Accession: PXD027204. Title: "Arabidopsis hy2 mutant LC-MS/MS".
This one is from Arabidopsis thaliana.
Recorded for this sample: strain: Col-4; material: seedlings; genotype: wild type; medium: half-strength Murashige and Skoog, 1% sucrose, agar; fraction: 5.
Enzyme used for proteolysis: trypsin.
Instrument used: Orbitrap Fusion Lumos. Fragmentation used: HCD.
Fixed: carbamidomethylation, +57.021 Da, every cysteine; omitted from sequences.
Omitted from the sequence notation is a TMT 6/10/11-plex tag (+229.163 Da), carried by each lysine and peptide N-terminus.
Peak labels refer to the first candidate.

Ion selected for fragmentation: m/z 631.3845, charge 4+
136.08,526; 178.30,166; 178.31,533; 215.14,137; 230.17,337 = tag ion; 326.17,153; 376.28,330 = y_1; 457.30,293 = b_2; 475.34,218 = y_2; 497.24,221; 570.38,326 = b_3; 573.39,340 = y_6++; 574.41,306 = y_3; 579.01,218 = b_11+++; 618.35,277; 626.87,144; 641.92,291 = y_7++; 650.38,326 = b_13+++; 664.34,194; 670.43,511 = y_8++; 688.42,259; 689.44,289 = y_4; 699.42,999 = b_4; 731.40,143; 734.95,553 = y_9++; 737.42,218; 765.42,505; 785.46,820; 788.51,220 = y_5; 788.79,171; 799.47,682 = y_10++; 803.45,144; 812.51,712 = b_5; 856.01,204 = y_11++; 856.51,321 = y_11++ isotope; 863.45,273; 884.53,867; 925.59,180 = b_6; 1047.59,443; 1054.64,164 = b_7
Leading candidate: NLIEILEEGHKVDVVK
How sure: very strong, 99%
Other candidates: nothing close
PTMs: only the fixed ones
Elemental formula: C106[13C]12H199N24[15N]3O32
Intensity explained: 56%
Precursor neutral mass: 2521.509 Da